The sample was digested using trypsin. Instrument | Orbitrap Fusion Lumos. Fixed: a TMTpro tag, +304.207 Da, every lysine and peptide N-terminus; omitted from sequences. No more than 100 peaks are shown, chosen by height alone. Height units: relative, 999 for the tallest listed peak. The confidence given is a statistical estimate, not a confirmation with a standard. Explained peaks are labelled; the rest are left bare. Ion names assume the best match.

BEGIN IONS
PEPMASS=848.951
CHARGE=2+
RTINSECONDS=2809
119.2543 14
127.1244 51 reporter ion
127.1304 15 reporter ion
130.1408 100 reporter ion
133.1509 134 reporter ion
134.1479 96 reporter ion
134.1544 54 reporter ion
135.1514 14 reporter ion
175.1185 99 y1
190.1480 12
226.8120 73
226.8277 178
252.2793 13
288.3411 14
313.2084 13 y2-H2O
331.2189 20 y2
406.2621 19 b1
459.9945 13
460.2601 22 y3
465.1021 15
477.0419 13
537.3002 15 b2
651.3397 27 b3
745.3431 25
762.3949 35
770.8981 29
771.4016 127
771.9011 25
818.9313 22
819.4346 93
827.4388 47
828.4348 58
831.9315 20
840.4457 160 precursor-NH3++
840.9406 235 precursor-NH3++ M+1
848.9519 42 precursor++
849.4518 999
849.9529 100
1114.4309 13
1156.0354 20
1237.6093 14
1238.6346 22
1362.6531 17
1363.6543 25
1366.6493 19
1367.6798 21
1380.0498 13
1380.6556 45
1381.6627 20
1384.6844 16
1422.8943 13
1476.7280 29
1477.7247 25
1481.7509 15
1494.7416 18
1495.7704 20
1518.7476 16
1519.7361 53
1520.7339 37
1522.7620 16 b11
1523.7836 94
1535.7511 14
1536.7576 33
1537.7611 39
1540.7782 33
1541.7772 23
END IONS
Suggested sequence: TMNLGTVSEERR
Estimated confidence: 99%
Chemical formula: C63[13C]7H122N20[15N]2O24S | Calculated monoisotopic mass: 1695.8899 Da | Bond coverage: 6 of 11 | Neutral mass: 1695.887 Da